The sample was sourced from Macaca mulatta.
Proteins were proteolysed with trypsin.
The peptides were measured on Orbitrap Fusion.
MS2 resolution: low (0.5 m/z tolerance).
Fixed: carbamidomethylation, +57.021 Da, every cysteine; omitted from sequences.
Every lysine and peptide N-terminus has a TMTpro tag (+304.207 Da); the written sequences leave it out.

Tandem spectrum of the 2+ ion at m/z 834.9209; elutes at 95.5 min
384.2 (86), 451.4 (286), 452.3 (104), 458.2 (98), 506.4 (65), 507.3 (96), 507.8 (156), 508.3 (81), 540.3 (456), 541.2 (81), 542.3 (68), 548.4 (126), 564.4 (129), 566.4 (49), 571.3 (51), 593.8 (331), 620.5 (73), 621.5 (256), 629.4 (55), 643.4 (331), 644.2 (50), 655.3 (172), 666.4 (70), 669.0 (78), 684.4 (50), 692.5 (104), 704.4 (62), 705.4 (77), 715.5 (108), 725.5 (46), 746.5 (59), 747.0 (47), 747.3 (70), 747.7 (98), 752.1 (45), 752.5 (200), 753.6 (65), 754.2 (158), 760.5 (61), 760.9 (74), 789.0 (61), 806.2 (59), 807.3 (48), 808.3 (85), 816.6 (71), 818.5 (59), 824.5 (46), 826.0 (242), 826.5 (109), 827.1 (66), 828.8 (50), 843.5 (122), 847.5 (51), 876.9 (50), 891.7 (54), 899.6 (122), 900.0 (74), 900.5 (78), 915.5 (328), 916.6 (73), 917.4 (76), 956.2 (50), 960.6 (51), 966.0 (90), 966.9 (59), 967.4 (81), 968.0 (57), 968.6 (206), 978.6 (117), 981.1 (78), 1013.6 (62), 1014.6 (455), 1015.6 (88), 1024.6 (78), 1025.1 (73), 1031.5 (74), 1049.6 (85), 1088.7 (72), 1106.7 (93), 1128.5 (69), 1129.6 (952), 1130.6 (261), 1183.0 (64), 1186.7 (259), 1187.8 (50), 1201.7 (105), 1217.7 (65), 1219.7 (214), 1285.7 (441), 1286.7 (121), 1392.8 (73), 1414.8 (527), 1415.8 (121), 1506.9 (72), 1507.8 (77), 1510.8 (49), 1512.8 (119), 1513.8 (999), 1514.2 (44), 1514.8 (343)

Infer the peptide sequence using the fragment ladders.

For the precursor at m/z 834.9209 in charge state 2+, the neutral mass is 1667.827 Da.

Reading from the C-terminal end, the y series starts at water plus a proton (19.018):
y ion 384.2: +365.2 = an open gap
y ion 540.3: +156.1 = tentatively R, or G + V, order unknown
y ion 655.3: +115.0 = D
y ion 1217.7: +562.4 = an open gap
Delta mass, final y ion to intact peptide (MH+): 451.1 = F with the terminal +304.21

b ladder, starting at 1.007 for a proton, read from the N-terminus:
b2 566.4: +565.4 = tentatively C(+57.02) + T, or F + N, or M(+15.99) + N, after taking off the terminal +304.21, order unknown
b3 752.5: +186.1 = W
b4 915.5: +163.0 = Y
b5 1014.6: +99.1 = V
b6 1129.6: +115.0 = D
b7 1186.7: +57.1 = G
b8 1285.7: +99.0 = V
b9 1414.8: +129.1 = E
b10 1513.8: +99.0 = V
Last b ion to MH+ minus water: 137.0 = H

Across the two ladders, b 566.4 to the complement of y 1217.7: 114.3 = N

Calculated mass 1667.827 Da; matched peptide FNWYVDGVEVH.

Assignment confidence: 99%
Peak labels: 1513.8 [b10]; 1129.6 [b6]; 1414.8 [b9]; 540.3 [y5]; 1014.6 [b5]; 1285.7 [b8]; 915.5 [b4]; 1130.6 [b6 isotope]; 1186.7 [b7]; 826.0 [precursor-H2O++]; 752.5 [b3]; 655.3 [y6]; 548.4 [b2-H2O]; 1286.7 [b8 isotope]; 1415.8 [b9 isotope]; 1015.6 [b5 isotope]; 384.2 [y3]; 541.2 [y5 isotope]; 916.6 [b4 isotope]; 1217.7 [y10]; 753.6 [b3 isotope]; 1187.8 [b7 isotope]; 566.4 [b2]